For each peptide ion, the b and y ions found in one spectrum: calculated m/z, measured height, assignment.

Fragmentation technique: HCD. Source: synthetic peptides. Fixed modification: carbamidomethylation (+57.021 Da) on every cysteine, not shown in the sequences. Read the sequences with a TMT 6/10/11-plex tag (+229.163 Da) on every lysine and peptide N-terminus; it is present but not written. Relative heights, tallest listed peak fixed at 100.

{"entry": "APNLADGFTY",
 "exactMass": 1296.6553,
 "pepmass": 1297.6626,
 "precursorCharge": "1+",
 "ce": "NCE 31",
 "MZ": [283.13,301.21,398.26,512.30,602.25,625.39,673.28,696.42,786.37,811.45,868.47,997.46,1015.54,1116.59],
 "I": [3.00,68.99,5.00,31.01,1.00,45.00,1.00,34.01,2.00,100.00,23.00,17.00,24.00,12.00],
 "annotation": ["y(2)","b(1)","b(2)","b(3)","y(5)","b(4)","y(6)","b(5)","y(7)","b(6)","b(7)","y(9)","b(8)","b(9)"]}

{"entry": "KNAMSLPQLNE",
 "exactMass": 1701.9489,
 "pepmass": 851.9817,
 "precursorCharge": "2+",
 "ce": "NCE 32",
 "MZ": [148.06,262.10,375.19,495.79,503.25,552.34,587.43,600.30,600.86,664.89,701.47,713.38,721.43,772.51,778.46,903.55,990.58,1103.66,1328.78,1441.86],
 "I": [1.00,10.00,6.00,54.00,2.00,93.02,7.00,34.01,13.00,100.00,4.00,2.00,21.00,7.00,14.00,14.00,37.99,46.00,7.00,1.00],
 "annotation": ["y(1)","y(2)","y(3)","b(5)++","y(4)","b(6)++","b(1)","y(5)","b(7)++","b(8)++","b(2)","y(6)","b(9)++","b(3)","b(10)++","b(4)","b(5)","b(6)","b(8)","b(9)"]}

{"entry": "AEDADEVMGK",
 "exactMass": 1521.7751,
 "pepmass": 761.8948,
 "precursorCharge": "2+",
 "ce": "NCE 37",
 "MZ": [301.21,376.28,430.25,433.30,545.28,564.34,616.31,663.41,731.34,792.45,860.38,907.48,959.45,978.51,1090.49,1093.54,1147.51,1222.58],
 "I": [33.01,27.00,31.01,56.01,100.00,56.01,15.00,27.00,83.98,42.99,81.01,13.00,45.00,37.01,20.00,14.00,8.00,11.00],
 "annotation": ["b(1)","y(1)","b(2)","y(2)","b(3)","y(3)","b(4)","y(4)","b(5)","y(5)","b(6)","y(6)","b(7)","y(7)","b(8)","y(8)","b(9)","y(9)"]}

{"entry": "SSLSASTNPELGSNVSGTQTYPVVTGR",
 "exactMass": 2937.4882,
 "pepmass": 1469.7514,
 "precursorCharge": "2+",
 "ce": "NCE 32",
 "MZ": [175.12,232.14,317.20,333.19,404.23,432.26,517.32,604.35,628.38,675.39,762.42,791.44,863.47,892.49,977.51,1178.62,1203.61,1265.65,1316.69,1460.74,1622.81,1735.90,1961.99],
 "I": [10.81,14.87,8.11,25.68,10.81,22.97,29.74,27.03,75.68,32.42,27.03,17.57,27.03,16.21,100.00,13.51,24.33,25.68,18.92,35.13,14.87,8.11,10.81],
 "annotation": ["y(1)","y(2)","b(1)","y(3)","b(2)","y(4)","b(3)","b(4)","y(6)","b(5)","b(6)","y(7)","b(7)","y(8)","b(8)","y(11)","b(10)","y(12)","b(11)","b(13)","y(16)","y(17)","y(19)"]}

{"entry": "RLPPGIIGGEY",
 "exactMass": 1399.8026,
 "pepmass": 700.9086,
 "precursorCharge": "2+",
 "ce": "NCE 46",
 "MZ": [182.08,311.12,375.74,386.27,432.29,488.83,499.36,517.34,545.85,750.48,805.41,863.57,902.46,1033.67],
 "I": [58.98,2.00,79.98,100.00,18.99,7.00,23.00,11.00,4.00,100.00,3.00,28.00,9.00,3.00],
 "annotation": ["y(1)","y(2)","b(5)++","b(1)","b(6)++","b(7)++","b(2)","b(8)++","b(9)++","b(5)","y(8)","b(6)","y(9)","b(8)"]}

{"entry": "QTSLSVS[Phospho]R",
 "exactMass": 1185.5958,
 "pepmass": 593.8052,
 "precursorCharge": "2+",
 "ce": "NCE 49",
 "MZ": [175.12,358.23,459.28,546.31,659.39,746.42],
 "I": [100.00,68.02,37.99,85.99,26.00,16.00],
 "annotation": ["y(1)","b(1)","b(2)","b(3)","b(4)","b(5)"]}

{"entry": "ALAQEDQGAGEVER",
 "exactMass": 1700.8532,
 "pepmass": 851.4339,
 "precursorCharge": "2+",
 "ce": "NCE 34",
 "MZ": [175.12,301.21,304.16,403.23,414.29,485.33,532.27,589.29,613.39,660.33,717.35,742.43,845.41,857.46,960.44,985.52,1042.54,1089.48,1113.57,1170.60,1217.54,1288.58,1299.64,1398.71,1401.66,1527.75],
 "I": [50.98,64.01,5.00,26.00,56.98,37.99,2.00,7.00,25.00,3.00,12.00,21.00,100.00,81.01,20.00,11.00,8.00,13.00,8.00,5.00,16.00,30.00,15.00,4.00,18.01,9.00],
 "annotation": ["y(1)","b(1)","y(2)","y(3)","b(2)","b(3)","y(4)","y(5)","b(4)","y(6)","y(7)","b(5)","y(8)","b(6)","y(9)","b(7)","b(8)","y(10)","b(9)","b(10)","y(11)","y(12)","b(11)","b(12)","y(13)","b(13)"]}